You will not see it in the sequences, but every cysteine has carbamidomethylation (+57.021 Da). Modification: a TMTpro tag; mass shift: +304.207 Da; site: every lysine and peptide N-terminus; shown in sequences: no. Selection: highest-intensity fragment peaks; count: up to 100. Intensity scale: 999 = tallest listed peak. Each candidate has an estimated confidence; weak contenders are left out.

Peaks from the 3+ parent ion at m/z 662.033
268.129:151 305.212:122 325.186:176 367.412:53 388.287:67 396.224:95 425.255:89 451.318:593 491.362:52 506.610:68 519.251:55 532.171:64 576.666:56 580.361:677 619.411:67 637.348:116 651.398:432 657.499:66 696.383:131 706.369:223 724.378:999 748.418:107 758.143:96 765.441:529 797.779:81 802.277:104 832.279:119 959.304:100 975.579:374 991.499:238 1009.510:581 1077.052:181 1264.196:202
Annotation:
| m/z | ion |
|---|---|
| 451.318 | y1+ |
| 580.361 | y2+ |
| 651.398 | y3+ |
| 765.441 | y4+ |
| 975.579 | y6+ |
| 637.348 | b4+ |
| 724.378 | b5+ |
| 1009.510 | b8+ |
| 748.418 | y4-NH3+ |
| 706.369 | b5-H2O+ |
| 991.499 | b8-H2O+ |
| 696.383 | a5+ |
| 325.186 | internal PLN |
| 396.224 | internal PLNA |
| 305.212 | cleaved tag |
Candidate: SSTGSPTSPLNAEK (confident)
Formula: C72[13C]14H144N18[15N]4O30
Theoretical neutral mass: 1983.0770 Da
Matched intensity: 76%
Cleavages seen: 7 of 13
Protein's organism: Homo sapiens
Observed mass: 1983.077 Da

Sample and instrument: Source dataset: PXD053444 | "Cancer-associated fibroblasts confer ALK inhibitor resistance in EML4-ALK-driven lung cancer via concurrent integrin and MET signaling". The sample was prepared from Homo sapiens. Recorded for this sample: run type: fraction series; extract: whole proteome (no phospho-enrichment); tmt channels: vehicle (DMSO) or ALK inhibitor (AL1), monoculture or coculture with fibroblasts, 4 replicates each; fraction: 13. Enzyme: trypsin. The peptides were measured on Q Exactive.